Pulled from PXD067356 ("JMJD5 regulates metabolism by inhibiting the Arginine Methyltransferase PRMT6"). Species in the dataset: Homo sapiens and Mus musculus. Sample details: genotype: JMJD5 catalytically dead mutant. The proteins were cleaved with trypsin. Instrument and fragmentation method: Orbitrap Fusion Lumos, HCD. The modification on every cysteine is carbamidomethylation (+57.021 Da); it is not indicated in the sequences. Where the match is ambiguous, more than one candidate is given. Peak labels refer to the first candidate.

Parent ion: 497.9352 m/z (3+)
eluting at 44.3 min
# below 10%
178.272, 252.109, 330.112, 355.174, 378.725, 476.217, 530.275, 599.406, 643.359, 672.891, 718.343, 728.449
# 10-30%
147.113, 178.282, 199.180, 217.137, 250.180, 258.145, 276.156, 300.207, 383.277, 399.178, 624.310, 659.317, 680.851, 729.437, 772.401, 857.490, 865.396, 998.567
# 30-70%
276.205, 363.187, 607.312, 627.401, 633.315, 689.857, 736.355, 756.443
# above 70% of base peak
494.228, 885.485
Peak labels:
147.113: y1+
199.180: a2+
258.145: y2-H2O+
276.156: y2+
363.187: y3+
378.725: b6++
383.277: b3+
476.217: y4-H2O+
494.228: y4+
530.275: internal RLME
599.406: a5+
607.312: y5+
624.310: y10-H2O++
627.401: b5+
633.315: y10++
680.851: y11-H2O++
689.857: y11++
718.343: y6-H2O+
728.449: a6+
736.355: y6+
756.443: b6+
857.490: a7+
865.396: y7+
885.485: b7+
998.567: b8+
Candidates:
#1 LIRLMEEIMSEK (0.99)
Mods: none | Chemical formula: C64H114N16O20S2 | Precursor error: +0.1 ppm | Matched intensity: 77% | Bond coverage: 10 of 11 | Order not fixed by the main ion series: L4-M5